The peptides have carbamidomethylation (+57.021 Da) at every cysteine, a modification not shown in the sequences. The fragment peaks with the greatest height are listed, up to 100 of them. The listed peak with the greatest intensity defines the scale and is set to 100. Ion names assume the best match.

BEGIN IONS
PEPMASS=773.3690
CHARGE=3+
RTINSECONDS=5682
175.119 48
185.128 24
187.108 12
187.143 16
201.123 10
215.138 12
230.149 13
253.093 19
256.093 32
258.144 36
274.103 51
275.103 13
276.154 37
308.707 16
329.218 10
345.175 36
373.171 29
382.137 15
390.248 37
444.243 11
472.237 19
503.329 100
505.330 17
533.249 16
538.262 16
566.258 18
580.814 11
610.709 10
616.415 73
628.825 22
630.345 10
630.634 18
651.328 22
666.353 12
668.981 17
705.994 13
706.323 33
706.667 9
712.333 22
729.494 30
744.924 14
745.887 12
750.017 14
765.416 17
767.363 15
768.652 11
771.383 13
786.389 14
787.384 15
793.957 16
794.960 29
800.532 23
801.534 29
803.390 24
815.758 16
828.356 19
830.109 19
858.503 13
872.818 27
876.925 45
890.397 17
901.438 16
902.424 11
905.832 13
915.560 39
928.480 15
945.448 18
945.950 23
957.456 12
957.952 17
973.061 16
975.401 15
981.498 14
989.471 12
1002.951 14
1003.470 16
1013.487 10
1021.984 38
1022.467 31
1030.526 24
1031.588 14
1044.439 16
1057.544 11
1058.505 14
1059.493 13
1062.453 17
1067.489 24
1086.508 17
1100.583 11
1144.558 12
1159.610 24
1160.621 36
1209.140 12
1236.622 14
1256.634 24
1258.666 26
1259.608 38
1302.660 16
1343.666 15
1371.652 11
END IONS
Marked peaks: 185.128 is b2 | 258.144 is y2-H2O | 276.154 is y2 | 382.137 is internal-EDH | 538.262 is a5 | 566.258 is b5 | 628.825 is y10++ | 668.981 is y16+++ | 745.887 is y12++ | 767.363 is parent-H2O+++ | 803.390 is y13++ | 828.356 is b7 | 876.925 is y14++ | 945.448 is y15++ | 945.950 is y15++ 13C | 957.456 is b16++ | 957.952 is b16++ 13C | 1002.951 is y16++ | 1021.984 is b17++ | 1044.439 is b9-H2O | 1058.505 is y17-H2O++ | 1062.453 is b9 | 1067.489 is y17++ | 1086.508 is b18++ | 1159.610 is y9 | 1256.634 is y10 | 1343.666 is y11
Best candidate: AIEDHFDFSPELERNLEEK
Est. probability: 0.99
Other candidates: -
PTMs: none | Error: -0.5 ppm | Backbone bonds with an ion: 12 of 18 | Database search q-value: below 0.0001 | Protein match: UTP--glucose-1-phosphate uridylyltransferase (BATR1942_15735, A0ABM5M1Q4) | Position in protein: 63-81

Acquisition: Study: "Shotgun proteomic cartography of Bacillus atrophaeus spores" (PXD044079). The analysed material came from Bacillus atrophaeus ATCC 9372. Experimental condition: strain: ATCC 9372; material: spores; extract: SDS-PAGE single band, trypsin digest. The protease used was trypsin. Acquired on Q Exactive HF.